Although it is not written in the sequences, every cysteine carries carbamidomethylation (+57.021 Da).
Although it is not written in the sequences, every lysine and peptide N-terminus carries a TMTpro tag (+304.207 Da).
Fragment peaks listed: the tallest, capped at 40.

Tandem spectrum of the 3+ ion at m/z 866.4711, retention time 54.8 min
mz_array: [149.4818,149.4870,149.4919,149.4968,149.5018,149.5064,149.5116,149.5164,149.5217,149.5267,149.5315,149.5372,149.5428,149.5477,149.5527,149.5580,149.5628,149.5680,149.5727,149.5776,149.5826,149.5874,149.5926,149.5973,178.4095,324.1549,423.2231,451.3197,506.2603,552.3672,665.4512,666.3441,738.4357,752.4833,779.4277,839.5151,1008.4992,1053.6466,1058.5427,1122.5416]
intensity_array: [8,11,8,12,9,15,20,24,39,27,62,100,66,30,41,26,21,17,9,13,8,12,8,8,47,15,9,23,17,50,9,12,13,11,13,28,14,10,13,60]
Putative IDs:
  VM[+15.9949]DINDNPPEVTISSITK 0.99
Modifications: oxidation on M2; Calculated mass: 2596.3915 Da; Mass error: -0.0 ppm; Backbone bonds with an ion: 10 of 17; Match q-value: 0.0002; Source protein: Protocadherin beta-14 (PCDHB14, Q9Y5E9); Residues: 337-354; Species: Homo sapiens; Residues the ladder does not order: V1-D3, N5-D6, P8-V11, T12-I13
Fragment assignments: 324.15 int(PPE); 423.22 int(PPEV); 451.32 y1; 552.37 y2; 665.45 y3; 666.34 b3; 738.44 y11++; 752.48 y4; 779.43 b4; 839.52 y5; 1008.50 b6; 1053.65 y7; 1058.54 b7-CH4SO; 1122.54 b7

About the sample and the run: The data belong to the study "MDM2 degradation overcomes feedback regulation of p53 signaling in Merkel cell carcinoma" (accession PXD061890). Origin (species): Homo sapiens. Enzymatic digestion was performed using trypsin. MS2 spectra: HCD, acquired on Orbitrap Fusion Lumos.